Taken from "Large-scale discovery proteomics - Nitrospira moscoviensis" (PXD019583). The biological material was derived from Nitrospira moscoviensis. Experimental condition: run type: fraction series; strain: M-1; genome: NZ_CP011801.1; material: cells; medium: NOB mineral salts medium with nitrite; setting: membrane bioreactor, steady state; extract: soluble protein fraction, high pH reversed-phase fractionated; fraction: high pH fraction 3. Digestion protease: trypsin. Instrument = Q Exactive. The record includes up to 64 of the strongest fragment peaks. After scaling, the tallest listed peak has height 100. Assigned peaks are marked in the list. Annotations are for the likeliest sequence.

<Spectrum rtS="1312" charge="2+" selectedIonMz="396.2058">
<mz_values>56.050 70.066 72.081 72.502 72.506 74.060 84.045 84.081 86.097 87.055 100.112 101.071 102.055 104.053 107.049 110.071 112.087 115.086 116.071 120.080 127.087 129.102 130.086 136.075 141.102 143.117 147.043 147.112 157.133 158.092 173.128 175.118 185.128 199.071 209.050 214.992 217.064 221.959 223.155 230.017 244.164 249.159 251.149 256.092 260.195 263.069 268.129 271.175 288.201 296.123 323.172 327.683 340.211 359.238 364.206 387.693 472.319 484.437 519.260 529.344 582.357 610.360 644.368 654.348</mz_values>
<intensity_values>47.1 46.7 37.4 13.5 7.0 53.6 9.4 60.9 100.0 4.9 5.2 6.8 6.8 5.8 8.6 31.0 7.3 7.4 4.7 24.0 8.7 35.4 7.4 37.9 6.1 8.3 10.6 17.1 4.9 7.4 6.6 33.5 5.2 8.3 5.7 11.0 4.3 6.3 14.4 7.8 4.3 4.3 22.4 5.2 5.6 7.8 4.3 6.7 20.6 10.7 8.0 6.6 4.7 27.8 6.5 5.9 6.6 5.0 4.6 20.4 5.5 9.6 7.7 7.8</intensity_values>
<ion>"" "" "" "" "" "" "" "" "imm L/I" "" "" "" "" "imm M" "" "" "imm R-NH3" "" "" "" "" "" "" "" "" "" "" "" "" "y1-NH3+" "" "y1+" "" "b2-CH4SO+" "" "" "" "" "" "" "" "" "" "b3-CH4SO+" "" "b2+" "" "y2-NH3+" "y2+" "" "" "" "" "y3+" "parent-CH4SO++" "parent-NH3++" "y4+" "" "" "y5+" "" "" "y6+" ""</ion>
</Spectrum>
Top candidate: M(+15.99)DGLAIR
Confidence in the match: 0.99
Could also be: none
Modifications: oxidation on M1
Chemical formula: C32H58N10O11S
Calculated monoisotopic mass: 790.4007 Da
Precursor error: -4.6 ppm
Explained intensity: 29%
Cleavages seen: 6 of 6
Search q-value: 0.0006
Source protein: Glyceraldehyde-3-phosphate dehydrogenase (gapA, A0A0K2G8Y1)
Species: Nitrospira moscoviensis
Residues whose order the peaks leave open: none